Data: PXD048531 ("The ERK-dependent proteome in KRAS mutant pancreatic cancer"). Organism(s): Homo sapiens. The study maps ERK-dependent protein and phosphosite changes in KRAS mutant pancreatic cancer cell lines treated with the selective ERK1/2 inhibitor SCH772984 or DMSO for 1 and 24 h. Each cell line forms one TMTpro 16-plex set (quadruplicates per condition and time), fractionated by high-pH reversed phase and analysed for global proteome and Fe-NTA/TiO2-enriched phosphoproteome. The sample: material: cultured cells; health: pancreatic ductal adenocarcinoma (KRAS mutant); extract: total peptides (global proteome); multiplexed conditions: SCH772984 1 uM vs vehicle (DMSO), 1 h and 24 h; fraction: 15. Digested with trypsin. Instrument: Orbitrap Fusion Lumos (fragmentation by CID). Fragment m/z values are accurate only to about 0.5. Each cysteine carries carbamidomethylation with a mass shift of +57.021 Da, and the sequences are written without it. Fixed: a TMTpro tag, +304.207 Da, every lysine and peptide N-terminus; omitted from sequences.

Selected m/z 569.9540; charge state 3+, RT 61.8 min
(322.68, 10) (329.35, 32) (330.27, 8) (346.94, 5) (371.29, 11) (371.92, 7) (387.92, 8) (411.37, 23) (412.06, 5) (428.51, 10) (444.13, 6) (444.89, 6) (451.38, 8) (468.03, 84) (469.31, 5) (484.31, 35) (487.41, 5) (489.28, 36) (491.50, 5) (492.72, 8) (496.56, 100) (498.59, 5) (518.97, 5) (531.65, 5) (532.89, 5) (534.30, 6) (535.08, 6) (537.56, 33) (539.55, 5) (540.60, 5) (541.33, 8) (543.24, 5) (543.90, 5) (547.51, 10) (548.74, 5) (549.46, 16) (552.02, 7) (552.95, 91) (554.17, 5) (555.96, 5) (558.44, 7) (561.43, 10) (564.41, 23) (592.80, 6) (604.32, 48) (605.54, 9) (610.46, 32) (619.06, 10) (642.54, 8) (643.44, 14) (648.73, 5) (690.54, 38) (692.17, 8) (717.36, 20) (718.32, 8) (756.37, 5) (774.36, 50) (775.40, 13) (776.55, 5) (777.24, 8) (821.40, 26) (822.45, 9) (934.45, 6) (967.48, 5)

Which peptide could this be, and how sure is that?
CVGAELGLDCPGR
Posterior probability: 99%
Not ruled out: none in contention

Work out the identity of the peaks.
329.35 (y3); 387.92 (y7++); 411.37 (b5++); 468.03 (b6++); 489.28 (y4); 496.56 (b7++); 552.95 (b8++); 604.32 (y5); 610.46 (b9++); 690.54 (b10++); 717.36 (y6); 718.32 (y6 isotope); 756.37 (y7-H2O); 774.36 (y7); 775.40 (y7 isotope); 821.40 (b5); 822.45 (b5 isotope)

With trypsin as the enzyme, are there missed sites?
Count: 0.

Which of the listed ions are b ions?
b5, b6, b7, b8, b9 and b10.

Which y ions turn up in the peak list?
y3, y4, y5, y6 and y7.